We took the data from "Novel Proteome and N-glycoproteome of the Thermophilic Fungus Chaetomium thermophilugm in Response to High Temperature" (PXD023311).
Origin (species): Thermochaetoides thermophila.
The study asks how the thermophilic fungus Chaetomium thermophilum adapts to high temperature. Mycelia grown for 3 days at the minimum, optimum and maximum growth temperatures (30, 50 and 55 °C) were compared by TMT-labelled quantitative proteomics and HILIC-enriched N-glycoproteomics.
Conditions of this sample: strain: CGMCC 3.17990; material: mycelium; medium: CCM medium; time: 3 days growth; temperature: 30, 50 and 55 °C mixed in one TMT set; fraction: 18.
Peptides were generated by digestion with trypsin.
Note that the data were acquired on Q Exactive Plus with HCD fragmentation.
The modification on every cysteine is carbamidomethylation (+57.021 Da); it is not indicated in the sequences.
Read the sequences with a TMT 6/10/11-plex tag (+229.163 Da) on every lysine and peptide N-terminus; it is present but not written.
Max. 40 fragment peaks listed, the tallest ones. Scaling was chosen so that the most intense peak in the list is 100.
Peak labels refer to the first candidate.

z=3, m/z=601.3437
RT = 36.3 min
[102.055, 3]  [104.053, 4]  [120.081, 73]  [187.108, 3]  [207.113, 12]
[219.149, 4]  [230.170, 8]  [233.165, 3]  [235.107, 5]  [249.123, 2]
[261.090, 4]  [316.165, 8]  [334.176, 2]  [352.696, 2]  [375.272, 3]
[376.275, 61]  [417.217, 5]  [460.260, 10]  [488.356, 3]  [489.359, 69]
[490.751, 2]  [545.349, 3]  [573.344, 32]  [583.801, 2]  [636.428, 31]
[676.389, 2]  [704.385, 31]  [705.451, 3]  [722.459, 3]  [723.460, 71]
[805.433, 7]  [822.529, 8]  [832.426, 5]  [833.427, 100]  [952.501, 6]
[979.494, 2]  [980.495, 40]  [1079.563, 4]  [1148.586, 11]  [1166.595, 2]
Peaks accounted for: 102.055 (E immonium); 104.053 (M immonium); 120.081 (F immonium); 187.108 (VS internal); 207.113 (SF-CO internal); 230.170 (whole tag); 235.107 (SF internal); 261.090 (ME internal); 316.165 (FVS-H2O internal); 334.176 (FVS internal); 376.275 (y1); 460.260 (b2); 489.359 (y2); 545.349 (a3); 573.344 (b3); 636.428 (y3); 676.389 (a4); 704.385 (b4); 705.451 (y4-H2O); 723.460 (y4); 805.433 (a5); 822.529 (y5); 833.427 (b5); 952.501 (a6); 980.495 (b6); 1079.563 (b7); 1148.586 (b8-H2O); 1166.595 (b8)
Top candidate: TEIMEFVSFLK (near certain, 99%)
Mods: only the fixed ones | Monoisotopic mass: 1801.0101 Da | Matched intensity: 95% | Protein's organism: Chaetomium thermophilum | Precursor neutral mass: 1801.009 Da